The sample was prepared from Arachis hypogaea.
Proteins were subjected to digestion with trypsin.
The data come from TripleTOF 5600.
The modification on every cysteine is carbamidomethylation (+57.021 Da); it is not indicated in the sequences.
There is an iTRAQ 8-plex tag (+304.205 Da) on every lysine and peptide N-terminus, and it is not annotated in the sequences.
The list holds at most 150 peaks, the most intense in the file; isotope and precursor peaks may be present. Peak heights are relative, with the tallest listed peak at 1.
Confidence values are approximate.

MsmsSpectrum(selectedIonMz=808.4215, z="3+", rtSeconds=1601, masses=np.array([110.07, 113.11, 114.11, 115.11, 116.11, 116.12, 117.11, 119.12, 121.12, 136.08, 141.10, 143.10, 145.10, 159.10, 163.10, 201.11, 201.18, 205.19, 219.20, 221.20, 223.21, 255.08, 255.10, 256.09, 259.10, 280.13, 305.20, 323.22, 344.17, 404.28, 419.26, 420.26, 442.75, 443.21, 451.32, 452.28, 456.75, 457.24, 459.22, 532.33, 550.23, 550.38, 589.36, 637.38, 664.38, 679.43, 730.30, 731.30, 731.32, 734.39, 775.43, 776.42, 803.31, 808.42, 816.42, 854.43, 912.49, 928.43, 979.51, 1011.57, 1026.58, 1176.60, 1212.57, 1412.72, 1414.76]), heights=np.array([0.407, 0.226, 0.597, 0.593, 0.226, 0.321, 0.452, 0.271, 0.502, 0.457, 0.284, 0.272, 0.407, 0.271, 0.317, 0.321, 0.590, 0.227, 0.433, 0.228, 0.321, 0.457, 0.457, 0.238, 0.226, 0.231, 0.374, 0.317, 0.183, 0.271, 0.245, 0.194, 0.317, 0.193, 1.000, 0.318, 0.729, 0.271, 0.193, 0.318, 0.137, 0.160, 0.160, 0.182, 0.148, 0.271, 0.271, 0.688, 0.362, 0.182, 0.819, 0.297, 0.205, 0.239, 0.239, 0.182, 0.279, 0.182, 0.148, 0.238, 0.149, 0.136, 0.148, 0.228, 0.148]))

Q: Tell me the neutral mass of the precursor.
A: Multiplying (m/z − 1.00728) by 3 gives a neutral mass of 2422.243 Da.

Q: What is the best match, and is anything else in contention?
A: NLGADHVFTENELEVK
How sure: 99%
Other possibilities: none in contention

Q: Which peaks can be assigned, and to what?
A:
ion	m/z
H immonium	110.07
reporter	113.11
reporter	114.11
reporter	115.11
reporter	116.11
reporter	116.12
reporter	117.11
reporter	119.12
b1	419.26
y1	451.32
y5-H2O^2	452.28
b6^2	456.75
b2	532.33
y2	550.38
b3	589.36
y3	679.43
b5	775.43
y11-NH3^2	816.42
b6	912.49
b7	1011.57

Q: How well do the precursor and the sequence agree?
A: Using the theoretical m/z of 808.4391, one obtains an error of -21.7 ppm.

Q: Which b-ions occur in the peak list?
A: b1, b2, b3, b5, b6 and b7.

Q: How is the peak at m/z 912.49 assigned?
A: m/z 912.49 corresponds to b6, i.e. the first 6 residues (NLGADH), charge 1+.

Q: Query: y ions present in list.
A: y1, y2 and y3.